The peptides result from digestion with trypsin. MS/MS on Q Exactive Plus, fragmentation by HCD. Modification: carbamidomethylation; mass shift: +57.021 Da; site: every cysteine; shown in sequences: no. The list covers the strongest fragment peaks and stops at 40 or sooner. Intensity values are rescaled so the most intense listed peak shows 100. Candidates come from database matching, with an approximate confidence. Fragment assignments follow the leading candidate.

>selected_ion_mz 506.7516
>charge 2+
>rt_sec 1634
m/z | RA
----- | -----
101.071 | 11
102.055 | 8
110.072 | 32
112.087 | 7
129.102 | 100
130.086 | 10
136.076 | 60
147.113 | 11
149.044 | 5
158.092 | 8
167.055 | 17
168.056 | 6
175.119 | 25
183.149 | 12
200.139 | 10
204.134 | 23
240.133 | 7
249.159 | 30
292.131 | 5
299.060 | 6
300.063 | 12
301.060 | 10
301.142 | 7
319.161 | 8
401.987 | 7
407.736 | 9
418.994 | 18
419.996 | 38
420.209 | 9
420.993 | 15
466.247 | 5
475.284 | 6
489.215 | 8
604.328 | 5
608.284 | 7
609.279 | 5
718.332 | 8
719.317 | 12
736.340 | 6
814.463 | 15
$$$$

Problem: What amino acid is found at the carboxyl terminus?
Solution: K = lysine.

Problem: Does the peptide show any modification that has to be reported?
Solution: No.

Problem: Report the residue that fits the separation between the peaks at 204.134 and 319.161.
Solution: The spacing comes out at 115.027. That corresponds to aspartate (D), residue mass 115.027.

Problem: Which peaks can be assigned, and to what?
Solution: 101.071 [immonium Q], 129.102 [y1-H2O], 130.086 [y1-NH3], 136.076 [immonium Y], 147.113 [y1], 204.134 [y2], 249.159 [a2], 319.161 [y3], 420.209 [y4], 608.284 [y6], 718.332 [y7-H2O], 719.317 [y7-NH3], 736.340 [y7]

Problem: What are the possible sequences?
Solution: LYQSTTDGK [99%]

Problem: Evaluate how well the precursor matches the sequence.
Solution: Computed m/z 506.7509, giving +1.3 ppm error.